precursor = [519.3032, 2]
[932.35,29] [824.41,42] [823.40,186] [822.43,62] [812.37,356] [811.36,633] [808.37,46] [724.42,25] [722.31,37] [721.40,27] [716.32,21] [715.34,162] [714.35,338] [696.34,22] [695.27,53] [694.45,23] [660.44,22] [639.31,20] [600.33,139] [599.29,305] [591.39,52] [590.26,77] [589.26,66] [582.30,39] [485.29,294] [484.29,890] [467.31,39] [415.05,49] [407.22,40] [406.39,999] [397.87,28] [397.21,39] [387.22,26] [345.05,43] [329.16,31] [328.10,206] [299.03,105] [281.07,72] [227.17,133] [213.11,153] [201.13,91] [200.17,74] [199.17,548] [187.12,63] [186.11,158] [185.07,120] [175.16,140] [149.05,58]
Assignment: LLPDDPVLR 99%
PTMs: none
Calculated monoisotopic mass: 1036.5917 Da
Matched intensity: 70%
Cleavages seen: 6 of 8
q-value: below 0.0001
Peak labels: {"y1": 175.16, "a2": 199.17, "b2": 227.17, "y3": 387.22, "y7^2": 406.39, "y4-NH3": 467.31, "y4": 484.29, "y4+i": 485.29, "y5-NH3": 582.30, "y5": 599.29, "y5+i": 600.33, "y6": 714.35, "y6+i": 715.34, "y7": 811.36, "y7+i": 812.37}

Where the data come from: Sampled organism(s): Xenopus laevis. Sample details: material: egg extract; extract: biotinylated H3.3 N-terminal tail peptide pull-down, streptavidin beads. Protein cleavage by trypsin. The instrument was Orbitrap Fusion, and the fragmentation method was HCD. MS2 resolution: low (0.5 m/z tolerance).